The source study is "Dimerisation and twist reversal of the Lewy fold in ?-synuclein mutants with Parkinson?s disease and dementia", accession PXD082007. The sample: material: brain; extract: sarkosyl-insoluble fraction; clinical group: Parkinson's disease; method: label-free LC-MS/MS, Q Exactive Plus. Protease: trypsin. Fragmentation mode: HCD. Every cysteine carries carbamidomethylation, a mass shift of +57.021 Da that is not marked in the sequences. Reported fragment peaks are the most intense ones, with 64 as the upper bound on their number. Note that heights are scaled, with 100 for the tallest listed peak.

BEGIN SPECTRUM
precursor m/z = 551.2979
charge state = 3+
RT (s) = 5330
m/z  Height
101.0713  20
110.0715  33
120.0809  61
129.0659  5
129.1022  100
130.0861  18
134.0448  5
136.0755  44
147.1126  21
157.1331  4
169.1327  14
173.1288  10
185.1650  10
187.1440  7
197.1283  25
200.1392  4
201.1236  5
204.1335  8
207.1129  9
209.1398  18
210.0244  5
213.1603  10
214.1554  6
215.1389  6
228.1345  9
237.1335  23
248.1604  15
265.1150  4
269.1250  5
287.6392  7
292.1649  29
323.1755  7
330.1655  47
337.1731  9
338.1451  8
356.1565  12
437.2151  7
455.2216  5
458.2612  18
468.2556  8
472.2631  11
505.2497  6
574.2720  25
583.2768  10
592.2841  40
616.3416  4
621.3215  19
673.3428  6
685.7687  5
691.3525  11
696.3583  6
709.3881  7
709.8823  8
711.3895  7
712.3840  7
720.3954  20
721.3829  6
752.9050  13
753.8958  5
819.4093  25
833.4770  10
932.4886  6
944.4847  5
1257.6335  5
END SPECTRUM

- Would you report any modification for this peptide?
  Negative.

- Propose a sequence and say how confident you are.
  HVPGGGSVQIVYKPVD (confidence 0.99)

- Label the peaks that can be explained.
  * 330.1655 = y3
* 136.0755 = immonium Y
* 592.2841 = b7
* 110.0715 = immonium H
* 292.1649 = int YK
* 819.4093 = b9
* 574.2720 = b7-H2O
* 197.1283 = int VP
* 237.1335 = b2
* 101.0713 = immonium Q
* 720.3954 = y6
* 621.3215 = y5
* 209.1398 = a2
* 458.2612 = y4
* 169.1327 = int VP-CO
* 356.1565 = int PGGGS
* 691.3525 = b8
* 472.2631 = y8-H2O 2+
* 185.1650 = int IV-CO
* 833.4770 = y7
* 213.1603 = int IV
* 228.1345 = int VQ
* 337.1731 = b8-H2O 2+
* 287.6392 = b7-H2O 2+
* 505.2497 = b6
* 932.4886 = b10
* 673.3428 = b8-H2O
* 134.0448 = y1
* 269.1250 = int PGGG
* 455.2216 = int PGGGSV
* 200.1392 = int VQ-CO

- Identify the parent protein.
  Microtubule-associated protein tau (MAPT, P10636), residues 616 to 631.